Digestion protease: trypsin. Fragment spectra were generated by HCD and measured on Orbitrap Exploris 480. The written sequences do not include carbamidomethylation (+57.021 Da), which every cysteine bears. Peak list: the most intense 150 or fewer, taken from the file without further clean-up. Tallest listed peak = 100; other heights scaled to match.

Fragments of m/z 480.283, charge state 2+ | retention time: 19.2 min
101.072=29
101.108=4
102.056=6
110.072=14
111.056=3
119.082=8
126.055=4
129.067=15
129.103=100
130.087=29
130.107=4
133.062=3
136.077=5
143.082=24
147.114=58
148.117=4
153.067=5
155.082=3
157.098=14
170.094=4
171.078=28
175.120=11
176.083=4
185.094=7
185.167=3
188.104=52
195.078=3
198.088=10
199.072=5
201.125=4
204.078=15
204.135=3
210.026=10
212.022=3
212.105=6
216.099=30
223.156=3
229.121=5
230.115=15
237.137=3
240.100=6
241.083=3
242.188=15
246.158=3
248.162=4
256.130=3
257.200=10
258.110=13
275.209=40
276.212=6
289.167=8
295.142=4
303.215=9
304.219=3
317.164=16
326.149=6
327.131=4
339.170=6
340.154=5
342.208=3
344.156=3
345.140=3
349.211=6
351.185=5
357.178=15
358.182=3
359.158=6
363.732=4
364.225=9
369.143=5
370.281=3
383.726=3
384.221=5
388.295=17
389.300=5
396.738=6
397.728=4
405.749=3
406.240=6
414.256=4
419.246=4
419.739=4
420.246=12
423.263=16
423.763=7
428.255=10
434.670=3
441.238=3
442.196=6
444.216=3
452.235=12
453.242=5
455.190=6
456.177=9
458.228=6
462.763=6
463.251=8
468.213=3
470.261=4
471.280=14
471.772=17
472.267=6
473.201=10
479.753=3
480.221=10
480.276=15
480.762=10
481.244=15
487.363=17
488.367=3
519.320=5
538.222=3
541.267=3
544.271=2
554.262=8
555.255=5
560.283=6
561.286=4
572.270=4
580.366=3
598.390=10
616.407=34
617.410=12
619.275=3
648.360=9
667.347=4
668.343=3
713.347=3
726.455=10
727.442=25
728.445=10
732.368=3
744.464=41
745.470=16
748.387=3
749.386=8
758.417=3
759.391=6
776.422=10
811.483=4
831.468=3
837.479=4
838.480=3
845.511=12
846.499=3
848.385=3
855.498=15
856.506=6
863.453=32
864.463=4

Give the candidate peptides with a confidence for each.
#1 NTQEVIKK	0.99

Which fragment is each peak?
101.072,Q immonium
101.108,K immonium
102.056,E immonium
129.103,y1-H2O
130.087,y1-NH3
130.107,y1-H2O isotope
147.114,y1
148.117,y1 isotope
188.104,a2
198.088,b2-H2O
199.072,b2-NH3
201.125,internal EV-CO
212.105,internal TQ-H2O
216.099,b2
229.121,internal EV
230.115,internal TQ
240.100,internal QE-H2O
242.188,internal IK
257.200,y2-H2O
258.110,internal QE
275.209,y2
276.212,y2 isotope
326.149,b3-H2O
327.131,b3-NH3
339.170,internal QEV-H2O
344.156,b3
357.178,internal QEV
358.182,internal QEV isotope
359.158,internal TQE
363.732,y6-H2O++
364.225,y6-NH3++
370.281,y3-H2O
388.295,y3
389.300,y3 isotope
414.256,y7-H2O++
423.263,y7++
423.763,y7++ isotope
455.190,b4-H2O
456.177,b4-NH3
458.228,internal TQEV
470.261,internal QEVI
471.280,parent-H2O++
471.772,parent-NH3++
473.201,b4
487.363,y4
488.367,y4 isotope
544.271,a5
554.262,b5-H2O
572.270,b5
598.390,y5-H2O
616.407,y5
617.410,y5 isotope
667.347,b6-H2O
726.455,y6-H2O
727.442,y6-NH3
728.445,y6-NH3 isotope
744.464,y6
745.470,y6 isotope
845.511,y7
Likely also present: PSQEVATTK, 2+, precursor 480.76. Ions: b2 185.094, y2 248.162, y3 349.211, y4 420.246, b4 442.196, y5 519.320, b5 541.267, y6 648.360, b7 713.347, y7 776.422, y8 863.453